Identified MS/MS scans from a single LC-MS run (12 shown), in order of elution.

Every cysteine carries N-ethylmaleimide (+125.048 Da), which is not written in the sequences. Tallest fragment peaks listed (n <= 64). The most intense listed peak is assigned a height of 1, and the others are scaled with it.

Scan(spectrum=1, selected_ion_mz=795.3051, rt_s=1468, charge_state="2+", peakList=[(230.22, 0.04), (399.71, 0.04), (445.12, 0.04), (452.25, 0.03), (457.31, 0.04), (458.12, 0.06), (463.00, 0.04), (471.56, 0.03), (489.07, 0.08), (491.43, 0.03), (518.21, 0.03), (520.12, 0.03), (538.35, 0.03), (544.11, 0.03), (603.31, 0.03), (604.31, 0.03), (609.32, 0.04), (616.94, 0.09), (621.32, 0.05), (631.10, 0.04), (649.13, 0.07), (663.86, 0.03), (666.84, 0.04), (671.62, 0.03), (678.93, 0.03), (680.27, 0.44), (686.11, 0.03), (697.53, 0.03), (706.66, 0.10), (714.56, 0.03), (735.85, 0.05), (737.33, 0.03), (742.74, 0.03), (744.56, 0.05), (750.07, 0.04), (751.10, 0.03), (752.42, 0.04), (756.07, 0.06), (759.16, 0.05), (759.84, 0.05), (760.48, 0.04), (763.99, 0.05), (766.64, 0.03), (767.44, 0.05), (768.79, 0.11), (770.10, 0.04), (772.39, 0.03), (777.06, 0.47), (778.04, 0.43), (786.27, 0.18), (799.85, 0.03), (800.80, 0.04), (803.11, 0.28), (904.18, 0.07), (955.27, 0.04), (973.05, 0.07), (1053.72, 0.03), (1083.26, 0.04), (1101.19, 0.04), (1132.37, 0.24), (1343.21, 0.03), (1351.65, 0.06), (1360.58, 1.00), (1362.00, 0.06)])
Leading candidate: TQCCTGEQCNK
Probability correct: 99%
Molecular formula: C62H96N18O25S3
Precursor error: +0.0 ppm
Precursor neutral mass: 1588.596 Da
Annotated peaks: 458.12 = b3+, 489.07 = y3+, 616.94 = y4+, 680.27 = y9++, 686.11 = b4+, 759.16 = a5+, 770.10 = b5-NH3+, 786.27 = precursor-H2O++, 803.11 = y6+, 904.18 = y7+, 955.27 = b7-H2O+, 973.05 = b7+, 1083.26 = b8-H2O+, 1101.19 = b8+, 1132.37 = y8+, 1360.58 = y9+

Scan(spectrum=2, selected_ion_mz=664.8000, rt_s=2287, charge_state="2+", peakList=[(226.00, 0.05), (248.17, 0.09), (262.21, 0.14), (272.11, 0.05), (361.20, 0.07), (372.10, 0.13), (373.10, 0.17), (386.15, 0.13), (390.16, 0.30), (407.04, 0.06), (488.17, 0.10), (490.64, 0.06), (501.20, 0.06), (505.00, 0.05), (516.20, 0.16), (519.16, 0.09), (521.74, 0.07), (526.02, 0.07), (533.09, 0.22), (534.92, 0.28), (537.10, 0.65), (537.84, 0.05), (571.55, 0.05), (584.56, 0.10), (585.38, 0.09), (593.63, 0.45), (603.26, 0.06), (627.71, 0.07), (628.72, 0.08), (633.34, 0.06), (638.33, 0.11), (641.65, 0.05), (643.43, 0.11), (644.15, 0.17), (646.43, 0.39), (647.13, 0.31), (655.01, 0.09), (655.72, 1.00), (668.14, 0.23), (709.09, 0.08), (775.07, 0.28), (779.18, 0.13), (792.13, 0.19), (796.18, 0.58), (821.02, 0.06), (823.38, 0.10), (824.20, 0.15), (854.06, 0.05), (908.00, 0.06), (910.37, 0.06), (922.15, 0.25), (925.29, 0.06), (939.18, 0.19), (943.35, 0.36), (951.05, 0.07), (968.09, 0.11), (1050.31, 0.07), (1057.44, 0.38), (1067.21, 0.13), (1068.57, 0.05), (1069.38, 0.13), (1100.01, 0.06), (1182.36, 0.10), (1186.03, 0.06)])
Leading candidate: AAENFQMFQDK
Probability correct: 99%
Molecular formula: C58H85N15O19S
Precursor error: -0.9 ppm
Precursor neutral mass: 1327.585 Da
Annotated peaks: 262.21 = y2+, 272.11 = b3+, 372.10 = y3-H2O+, 373.10 = y3-NH3+, 386.15 = b4+, 390.16 = y3+, 505.00 = a5+, 516.20 = b5-NH3+, 519.16 = y4-H2O+, 533.09 = b5+, 537.10 = y4+, 593.63 = y9++, 644.15 = b6-NH3+, 655.72 = precursor-H2O++, 668.14 = y5+, 775.07 = b7-NH3+, 779.18 = y6-NH3+, 792.13 = b7+, 796.18 = y6+, 922.15 = b8-NH3+, 925.29 = y7-H2O+, 939.18 = b8+, 943.35 = y7+, 1050.31 = b9-NH3+, 1057.44 = y8+, 1067.21 = b9+, 1182.36 = b10+

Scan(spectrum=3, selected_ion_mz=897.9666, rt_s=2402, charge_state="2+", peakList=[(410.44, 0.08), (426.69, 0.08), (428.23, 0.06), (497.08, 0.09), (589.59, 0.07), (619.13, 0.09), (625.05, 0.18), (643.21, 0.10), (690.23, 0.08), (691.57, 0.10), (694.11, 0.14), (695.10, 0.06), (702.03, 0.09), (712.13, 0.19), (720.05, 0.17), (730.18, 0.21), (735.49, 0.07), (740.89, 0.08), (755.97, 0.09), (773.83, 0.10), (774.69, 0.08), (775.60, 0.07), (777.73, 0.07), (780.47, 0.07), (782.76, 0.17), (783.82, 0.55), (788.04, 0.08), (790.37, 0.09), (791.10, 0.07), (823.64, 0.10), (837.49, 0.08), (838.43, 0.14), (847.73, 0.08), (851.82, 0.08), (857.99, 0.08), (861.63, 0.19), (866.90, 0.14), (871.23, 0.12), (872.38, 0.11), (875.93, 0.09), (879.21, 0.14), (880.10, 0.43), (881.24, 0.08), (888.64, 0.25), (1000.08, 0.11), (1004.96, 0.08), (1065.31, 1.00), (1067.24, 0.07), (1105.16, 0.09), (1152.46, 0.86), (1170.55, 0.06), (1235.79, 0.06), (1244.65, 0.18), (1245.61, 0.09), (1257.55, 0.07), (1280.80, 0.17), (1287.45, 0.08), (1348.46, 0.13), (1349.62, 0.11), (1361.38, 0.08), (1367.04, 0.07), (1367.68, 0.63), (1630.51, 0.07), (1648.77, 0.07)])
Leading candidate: VNTISQSPTFTTAGSGVK
Probability correct: 99%
Molecular formula: C77H127N21O28
Precursor error: +1.5 ppm
Precursor neutral mass: 1793.919 Da
Annotated peaks: 428.23 = b4+, 497.08 = b5-H2O+, 619.13 = y7+, 625.05 = b6-H2O+, 643.21 = b6+, 712.13 = b7-H2O+, 720.05 = y8+, 730.18 = b7+, 740.89 = y15++, 888.64 = precursor-H2O++, 1065.31 = y11+, 1152.46 = y12+, 1348.46 = b13+, 1349.62 = b13+ iso1, 1367.68 = y14+, 1630.51 = b17-H2O+, 1648.77 = b17+

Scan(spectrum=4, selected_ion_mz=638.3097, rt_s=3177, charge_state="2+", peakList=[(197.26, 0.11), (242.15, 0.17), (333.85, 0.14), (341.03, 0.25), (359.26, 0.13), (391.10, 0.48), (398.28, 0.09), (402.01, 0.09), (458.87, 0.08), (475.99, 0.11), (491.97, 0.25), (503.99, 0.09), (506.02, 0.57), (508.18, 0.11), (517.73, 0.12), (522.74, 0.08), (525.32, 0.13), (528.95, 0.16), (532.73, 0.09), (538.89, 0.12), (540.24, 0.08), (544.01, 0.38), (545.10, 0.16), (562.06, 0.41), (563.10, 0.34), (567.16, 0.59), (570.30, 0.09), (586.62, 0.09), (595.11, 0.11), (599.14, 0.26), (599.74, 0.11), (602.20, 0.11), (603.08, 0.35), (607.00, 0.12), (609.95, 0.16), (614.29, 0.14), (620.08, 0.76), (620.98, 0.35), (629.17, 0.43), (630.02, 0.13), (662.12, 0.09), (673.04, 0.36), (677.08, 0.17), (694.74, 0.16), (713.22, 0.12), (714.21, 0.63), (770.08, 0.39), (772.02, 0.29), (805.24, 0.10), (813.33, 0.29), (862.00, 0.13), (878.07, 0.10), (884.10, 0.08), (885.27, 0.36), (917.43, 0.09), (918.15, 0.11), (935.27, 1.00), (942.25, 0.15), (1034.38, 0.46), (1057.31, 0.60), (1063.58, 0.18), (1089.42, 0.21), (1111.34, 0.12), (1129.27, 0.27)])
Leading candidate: SMDEVDPELIK
Probability correct: 99%
Molecular formula: C54H90N12O21S
Precursor error: -1.2 ppm
Precursor neutral mass: 1274.605 Da
Annotated peaks: 333.85 = b3+, 544.01 = b5-H2O+, 545.10 = b5-H2O+ iso1, 562.06 = b5+, 599.14 = y5+, 629.17 = precursor-H2O++, 677.08 = b6+, 714.21 = y6+, 813.33 = y7+, 942.25 = y8+, 1057.31 = y9+, 1111.34 = b10-H2O+, 1129.27 = b10+

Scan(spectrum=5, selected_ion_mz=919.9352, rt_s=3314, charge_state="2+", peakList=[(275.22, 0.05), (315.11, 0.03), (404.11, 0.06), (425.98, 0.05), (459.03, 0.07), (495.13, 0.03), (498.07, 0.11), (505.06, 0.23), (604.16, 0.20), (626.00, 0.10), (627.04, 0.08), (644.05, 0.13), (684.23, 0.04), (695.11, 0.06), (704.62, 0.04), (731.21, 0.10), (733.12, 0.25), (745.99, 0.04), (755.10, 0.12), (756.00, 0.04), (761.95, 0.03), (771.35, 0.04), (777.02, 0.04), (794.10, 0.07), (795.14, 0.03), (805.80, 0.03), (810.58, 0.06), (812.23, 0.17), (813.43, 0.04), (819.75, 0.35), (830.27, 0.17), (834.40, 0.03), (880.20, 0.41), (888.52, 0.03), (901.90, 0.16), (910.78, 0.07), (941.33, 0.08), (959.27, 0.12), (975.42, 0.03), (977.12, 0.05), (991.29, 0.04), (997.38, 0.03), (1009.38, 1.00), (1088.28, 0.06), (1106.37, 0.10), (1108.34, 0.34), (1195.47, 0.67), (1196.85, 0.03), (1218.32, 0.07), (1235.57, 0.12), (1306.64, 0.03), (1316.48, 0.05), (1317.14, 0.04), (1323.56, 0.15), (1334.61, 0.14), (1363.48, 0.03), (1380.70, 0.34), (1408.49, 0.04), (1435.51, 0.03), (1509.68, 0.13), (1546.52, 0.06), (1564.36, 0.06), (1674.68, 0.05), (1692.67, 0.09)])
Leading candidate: SLEEGQSVEFEVTEGAK
Probability correct: 99%
Molecular formula: C78H123N19O32
Precursor error: -1.3 ppm
Precursor neutral mass: 1837.856 Da
Annotated peaks: 275.22 = y3+, 404.11 = y4+, 459.03 = b4+, 498.07 = b5-H2O+, 505.06 = y5+, 604.16 = y6+, 626.00 = b6-H2O+, 644.05 = b6+, 731.21 = b7+, 733.12 = y7+, 755.10 = y14++, 812.23 = b8-H2O+, 819.75 = y15++, 830.27 = b8+, 880.20 = y8+, 910.78 = precursor-H2O++, 941.33 = b9-H2O+, 959.27 = b9+, 991.29 = y9-H2O+, 1009.38 = y9+, 1088.28 = b10-H2O+, 1106.37 = b10+, 1108.34 = y10+, 1195.47 = y11+, 1218.32 = b11-NH3+, 1235.57 = b11+, 1316.48 = b12-H2O+, 1323.56 = y12+, 1334.61 = b12+, 1363.48 = y13-NH3+, 1380.70 = y13+, 1435.51 = b13+, 1509.68 = y14+, 1546.52 = b14-H2O+, 1674.68 = b16-H2O+, 1692.67 = b16+

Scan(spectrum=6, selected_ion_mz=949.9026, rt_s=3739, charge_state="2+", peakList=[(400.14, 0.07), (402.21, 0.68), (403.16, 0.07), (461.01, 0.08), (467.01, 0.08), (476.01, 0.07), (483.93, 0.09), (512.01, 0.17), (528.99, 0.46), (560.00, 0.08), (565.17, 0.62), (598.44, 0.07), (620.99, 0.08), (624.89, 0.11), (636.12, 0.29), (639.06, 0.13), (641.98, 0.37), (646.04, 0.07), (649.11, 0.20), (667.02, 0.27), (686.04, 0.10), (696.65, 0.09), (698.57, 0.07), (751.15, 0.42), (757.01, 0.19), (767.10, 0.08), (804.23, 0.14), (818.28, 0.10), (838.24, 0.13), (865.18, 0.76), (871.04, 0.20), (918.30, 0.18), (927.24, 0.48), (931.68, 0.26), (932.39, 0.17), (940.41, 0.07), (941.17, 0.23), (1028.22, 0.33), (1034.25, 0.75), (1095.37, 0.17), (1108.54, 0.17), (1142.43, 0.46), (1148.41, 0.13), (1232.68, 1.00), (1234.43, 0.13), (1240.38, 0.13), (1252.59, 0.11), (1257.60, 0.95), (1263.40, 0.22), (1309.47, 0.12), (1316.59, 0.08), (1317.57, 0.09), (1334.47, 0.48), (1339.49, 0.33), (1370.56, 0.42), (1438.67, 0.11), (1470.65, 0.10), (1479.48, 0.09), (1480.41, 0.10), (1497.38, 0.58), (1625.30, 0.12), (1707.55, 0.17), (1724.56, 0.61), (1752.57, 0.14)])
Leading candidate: CNGEIDNYNDAYQVR
Probability correct: 99%
Molecular formula: C79H115N23O30S
Precursor error: +0.3 ppm
Precursor neutral mass: 1897.791 Da
Annotated peaks: 400.14 = b3+, 402.21 = y3+, 403.16 = y3+ iso1, 512.01 = b4-NH3+, 528.99 = b4+, 565.17 = y4+, 624.89 = b5-NH3+, 636.12 = y5+, 641.98 = b5+, 686.04 = y11++, 751.15 = y6+, 757.01 = b6+, 865.18 = y7+, 871.04 = b7+, 1028.22 = y8+, 1034.25 = b8+, 1142.43 = y9+, 1148.41 = b9+, 1240.38 = y10-NH3+, 1257.60 = y10+, 1263.40 = b10+, 1334.47 = b11+, 1370.56 = y11+, 1479.48 = b12-H2O+, 1480.41 = b12-NH3+, 1497.38 = b12+, 1625.30 = b13+, 1707.55 = b14-NH3+, 1724.56 = b14+

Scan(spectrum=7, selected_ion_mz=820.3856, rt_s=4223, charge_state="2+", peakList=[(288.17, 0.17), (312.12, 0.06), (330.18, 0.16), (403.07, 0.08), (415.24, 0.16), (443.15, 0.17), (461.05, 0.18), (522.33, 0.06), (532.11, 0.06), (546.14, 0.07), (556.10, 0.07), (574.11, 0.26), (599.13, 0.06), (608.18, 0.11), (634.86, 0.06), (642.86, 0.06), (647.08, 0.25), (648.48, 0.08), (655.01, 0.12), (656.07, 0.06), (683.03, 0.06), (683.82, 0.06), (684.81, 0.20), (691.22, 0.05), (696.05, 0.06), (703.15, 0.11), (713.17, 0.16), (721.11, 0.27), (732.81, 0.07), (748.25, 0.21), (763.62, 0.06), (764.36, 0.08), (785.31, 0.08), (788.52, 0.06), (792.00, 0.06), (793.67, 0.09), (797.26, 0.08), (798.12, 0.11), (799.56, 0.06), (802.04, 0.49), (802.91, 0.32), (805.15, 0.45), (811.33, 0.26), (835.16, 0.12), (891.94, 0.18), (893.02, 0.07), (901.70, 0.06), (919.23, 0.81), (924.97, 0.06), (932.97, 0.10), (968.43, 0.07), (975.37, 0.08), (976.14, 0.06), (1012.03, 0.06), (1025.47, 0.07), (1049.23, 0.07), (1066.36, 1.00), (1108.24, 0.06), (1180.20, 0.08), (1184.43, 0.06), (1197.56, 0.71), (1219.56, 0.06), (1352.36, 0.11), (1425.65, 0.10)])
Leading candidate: ITDIMFNGTDEDLR
Probability correct: 99%
Molecular formula: C69H110N18O26S
Precursor error: +0.4 ppm
Precursor neutral mass: 1638.757 Da
Annotated peaks: 288.17 = y2+, 312.12 = b3-H2O+, 330.18 = b3+, 403.07 = y3+, 415.24 = a4+, 443.15 = b4+, 532.11 = y4+, 546.14 = a5+, 556.10 = b5-H2O+, 574.11 = b5+, 599.13 = y10++, 647.08 = y5+, 703.15 = b6-H2O+, 713.17 = y12++, 721.11 = b6+, 748.25 = y6+, 763.62 = y13++, 805.15 = y7+, 811.33 = precursor-H2O++, 835.16 = b7+, 919.23 = y8+, 975.37 = b9-H2O+, 1049.23 = y9-NH3+, 1066.36 = y9+, 1108.24 = b10+, 1180.20 = y10-NH3+, 1197.56 = y10+, 1219.56 = b11-H2O+, 1352.36 = b12+, 1425.65 = y12+

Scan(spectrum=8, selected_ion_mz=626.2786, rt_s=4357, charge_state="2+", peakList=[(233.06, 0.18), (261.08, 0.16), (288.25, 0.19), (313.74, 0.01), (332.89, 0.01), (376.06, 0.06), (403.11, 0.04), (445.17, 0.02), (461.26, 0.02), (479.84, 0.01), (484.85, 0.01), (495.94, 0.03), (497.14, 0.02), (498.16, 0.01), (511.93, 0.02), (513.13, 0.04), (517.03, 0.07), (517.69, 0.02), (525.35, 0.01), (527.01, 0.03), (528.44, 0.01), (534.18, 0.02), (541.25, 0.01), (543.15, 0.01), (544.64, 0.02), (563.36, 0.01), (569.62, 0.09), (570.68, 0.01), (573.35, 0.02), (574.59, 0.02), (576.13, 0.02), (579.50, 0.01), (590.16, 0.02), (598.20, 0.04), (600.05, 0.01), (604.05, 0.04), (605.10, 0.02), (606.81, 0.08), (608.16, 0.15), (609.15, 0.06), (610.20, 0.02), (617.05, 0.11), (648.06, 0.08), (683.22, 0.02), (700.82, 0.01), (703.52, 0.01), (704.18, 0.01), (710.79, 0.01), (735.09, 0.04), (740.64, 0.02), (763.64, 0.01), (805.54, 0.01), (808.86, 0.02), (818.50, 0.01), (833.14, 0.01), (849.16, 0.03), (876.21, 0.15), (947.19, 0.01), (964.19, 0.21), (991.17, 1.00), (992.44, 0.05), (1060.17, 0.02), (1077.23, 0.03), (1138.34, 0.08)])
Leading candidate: IFDCMNDIR
Probability correct: 99%
Molecular formula: C53H82N14O17S2
Precursor error: +0.2 ppm
Precursor neutral mass: 1250.543 Da
Annotated peaks: 233.06 = a2+, 261.08 = b2+, 376.06 = b3+, 403.11 = y3+, 495.94 = y7++, 517.03 = y4+, 569.62 = y8++, 604.05 = b4+, 605.10 = b4+ iso1, 617.05 = precursor-H2O++, 648.06 = y5+, 735.09 = b5+, 849.16 = b6+, 876.21 = y6+, 964.19 = b7+, 991.17 = y7+, 1077.23 = b8+, 1138.34 = y8+

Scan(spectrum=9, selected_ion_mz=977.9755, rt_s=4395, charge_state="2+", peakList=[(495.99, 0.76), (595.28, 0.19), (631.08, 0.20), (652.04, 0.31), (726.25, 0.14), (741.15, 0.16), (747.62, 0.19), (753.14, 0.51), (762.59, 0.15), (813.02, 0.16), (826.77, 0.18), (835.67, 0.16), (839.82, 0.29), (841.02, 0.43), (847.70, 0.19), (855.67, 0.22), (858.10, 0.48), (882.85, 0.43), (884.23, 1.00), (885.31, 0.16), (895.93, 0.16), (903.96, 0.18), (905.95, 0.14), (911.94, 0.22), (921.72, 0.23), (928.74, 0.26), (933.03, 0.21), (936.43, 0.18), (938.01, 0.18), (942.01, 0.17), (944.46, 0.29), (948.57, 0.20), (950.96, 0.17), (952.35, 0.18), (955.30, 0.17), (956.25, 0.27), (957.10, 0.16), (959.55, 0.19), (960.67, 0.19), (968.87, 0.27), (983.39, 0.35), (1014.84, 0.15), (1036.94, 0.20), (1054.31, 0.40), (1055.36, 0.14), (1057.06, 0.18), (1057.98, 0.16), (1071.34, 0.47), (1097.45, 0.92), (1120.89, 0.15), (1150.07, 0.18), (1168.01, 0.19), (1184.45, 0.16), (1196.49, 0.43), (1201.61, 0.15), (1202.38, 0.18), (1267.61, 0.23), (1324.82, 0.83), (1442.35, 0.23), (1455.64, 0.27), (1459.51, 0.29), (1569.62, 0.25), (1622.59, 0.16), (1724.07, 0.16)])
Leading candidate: GQVTNMGAVNVMTGVYTGR
Probability correct: 99%
Molecular formula: C81H135N25O27S2
Precursor error: -1.9 ppm
Precursor neutral mass: 1953.936 Da
Annotated peaks: 495.99 = y4+, 595.28 = y5+, 631.08 = b6+, 652.04 = y6+, 741.15 = b8-H2O+, 753.14 = y7+, 835.67 = y16++, 858.10 = b9+, 884.23 = y8+, 885.31 = y8+ iso1, 955.30 = b10-NH3+, 968.87 = precursor-H2O++, 983.39 = y9+, 1054.31 = b11-NH3+, 1055.36 = b11-NH3+ iso1, 1071.34 = b11+, 1097.45 = y10+, 1184.45 = b12-H2O+, 1196.49 = y11+, 1202.38 = b12+, 1267.61 = y12+, 1324.82 = y13+, 1455.64 = y14+, 1459.51 = b15+, 1569.62 = y15+, 1622.59 = b16+

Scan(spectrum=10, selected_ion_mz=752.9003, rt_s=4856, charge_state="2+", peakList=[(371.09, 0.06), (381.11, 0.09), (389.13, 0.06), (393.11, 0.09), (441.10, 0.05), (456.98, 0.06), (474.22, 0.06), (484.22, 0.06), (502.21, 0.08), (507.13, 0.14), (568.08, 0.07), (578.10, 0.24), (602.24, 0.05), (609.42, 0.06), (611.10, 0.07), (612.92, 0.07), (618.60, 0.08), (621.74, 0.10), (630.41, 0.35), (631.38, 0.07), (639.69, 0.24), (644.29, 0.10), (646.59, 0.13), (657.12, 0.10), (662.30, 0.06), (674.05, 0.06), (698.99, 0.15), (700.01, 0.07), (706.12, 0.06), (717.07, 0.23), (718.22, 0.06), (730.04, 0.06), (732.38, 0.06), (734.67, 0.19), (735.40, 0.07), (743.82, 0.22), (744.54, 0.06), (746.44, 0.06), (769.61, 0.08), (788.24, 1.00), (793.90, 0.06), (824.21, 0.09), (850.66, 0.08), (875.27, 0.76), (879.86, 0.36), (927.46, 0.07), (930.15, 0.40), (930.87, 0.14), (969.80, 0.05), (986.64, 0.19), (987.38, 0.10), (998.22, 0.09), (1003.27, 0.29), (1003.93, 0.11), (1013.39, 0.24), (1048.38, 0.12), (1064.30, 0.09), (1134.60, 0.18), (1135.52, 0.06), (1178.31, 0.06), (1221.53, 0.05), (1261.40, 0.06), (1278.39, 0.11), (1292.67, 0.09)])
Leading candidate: LLGSMQSPIANFAR
Probability correct: 99%
Molecular formula: C66H109N19O19S
Precursor error: -0.5 ppm
Precursor neutral mass: 1503.786 Da
Annotated peaks: 371.09 = b4+, 393.11 = y3+, 474.22 = a5+, 484.22 = b5-H2O+, 502.21 = b5+ or y9++, 507.13 = y4+, 578.10 = y5+, 611.10 = y11++, 630.41 = b6+, 631.38 = b6+ iso1, 639.69 = y12++, 717.07 = b7+, 718.22 = b7+ iso1, 743.82 = precursor-H2O++, 788.24 = y7+, 875.27 = y8+, 927.46 = b9+, 998.22 = b10+, 1003.27 = y9+, 1134.60 = y10+, 1135.52 = y10+ iso1, 1221.53 = y11+, 1261.40 = y12-NH3+, 1278.39 = y12+

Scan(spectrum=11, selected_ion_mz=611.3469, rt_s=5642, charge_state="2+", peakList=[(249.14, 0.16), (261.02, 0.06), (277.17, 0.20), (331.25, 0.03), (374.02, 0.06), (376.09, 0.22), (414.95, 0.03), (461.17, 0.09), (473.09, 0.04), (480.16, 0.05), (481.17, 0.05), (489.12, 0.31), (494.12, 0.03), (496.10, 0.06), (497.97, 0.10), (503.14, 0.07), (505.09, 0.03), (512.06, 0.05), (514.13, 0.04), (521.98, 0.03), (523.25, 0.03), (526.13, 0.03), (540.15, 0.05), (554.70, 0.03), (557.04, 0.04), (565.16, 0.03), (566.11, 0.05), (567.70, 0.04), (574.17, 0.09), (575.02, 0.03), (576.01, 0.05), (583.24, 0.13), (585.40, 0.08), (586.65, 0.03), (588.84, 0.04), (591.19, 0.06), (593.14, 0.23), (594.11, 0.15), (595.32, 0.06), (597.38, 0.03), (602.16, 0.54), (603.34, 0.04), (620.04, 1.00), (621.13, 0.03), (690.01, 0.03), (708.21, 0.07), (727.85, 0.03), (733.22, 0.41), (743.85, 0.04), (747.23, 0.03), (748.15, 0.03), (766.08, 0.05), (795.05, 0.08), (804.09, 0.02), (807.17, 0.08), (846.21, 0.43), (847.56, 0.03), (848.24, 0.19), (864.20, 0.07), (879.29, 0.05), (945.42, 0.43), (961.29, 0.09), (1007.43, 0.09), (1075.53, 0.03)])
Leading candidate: YLVLIPFNDK
Probability correct: 99%
Molecular formula: C60H92N12O15
Precursor error: -1.0 ppm
Precursor neutral mass: 1220.679 Da
Annotated peaks: 249.14 = a2+, 277.17 = b2+, 376.09 = b3+ or y3+, 461.17 = a4+, 489.12 = b4+, 505.09 = y4-H2O+, 523.25 = y4+, 574.17 = a5+, 620.04 = y5+, 621.13 = y5+ iso1, 733.22 = y6+, 846.21 = y7+, 945.42 = y8+, 1075.53 = b9+

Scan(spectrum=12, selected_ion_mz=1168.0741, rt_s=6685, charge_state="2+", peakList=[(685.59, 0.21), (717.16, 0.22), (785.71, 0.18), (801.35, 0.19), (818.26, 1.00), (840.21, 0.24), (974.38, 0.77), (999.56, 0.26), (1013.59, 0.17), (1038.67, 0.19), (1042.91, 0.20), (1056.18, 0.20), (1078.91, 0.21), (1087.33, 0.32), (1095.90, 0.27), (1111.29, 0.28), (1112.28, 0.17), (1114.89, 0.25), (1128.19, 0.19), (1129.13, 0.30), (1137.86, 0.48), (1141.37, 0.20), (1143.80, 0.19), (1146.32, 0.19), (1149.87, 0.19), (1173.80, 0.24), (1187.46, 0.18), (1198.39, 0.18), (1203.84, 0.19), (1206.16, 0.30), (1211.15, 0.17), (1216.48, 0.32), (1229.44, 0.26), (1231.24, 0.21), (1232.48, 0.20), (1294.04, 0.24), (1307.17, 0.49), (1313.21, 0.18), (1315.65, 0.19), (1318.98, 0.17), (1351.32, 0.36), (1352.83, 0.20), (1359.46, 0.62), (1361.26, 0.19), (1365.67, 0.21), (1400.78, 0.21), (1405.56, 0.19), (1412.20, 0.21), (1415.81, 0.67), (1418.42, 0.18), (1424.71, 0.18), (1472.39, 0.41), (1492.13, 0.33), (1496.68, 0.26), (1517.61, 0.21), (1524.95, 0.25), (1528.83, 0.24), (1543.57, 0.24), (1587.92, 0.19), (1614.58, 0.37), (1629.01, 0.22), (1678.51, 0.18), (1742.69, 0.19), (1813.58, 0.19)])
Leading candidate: SLSAYAQACVELGVTLENWR
Probability correct: 99%
Molecular formula: C103H159N27O33S
Precursor error: +0.9 ppm
Precursor neutral mass: 2334.134 Da
Annotated peaks: 717.16 = y5+, 818.26 = y6+, 974.38 = y8+, 1087.33 = y9+, 1216.48 = y10+, 1315.65 = y11+, 1418.42 = b13+, 1517.61 = b14+, 1543.57 = y12+, 1614.58 = y13+, 1742.69 = y14+

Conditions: Digestion was done with trypsin. Mass spectrometer Orbitrap Fusion Lumos, fragmentation CID. MS2 resolution: low (0.5 m/z tolerance).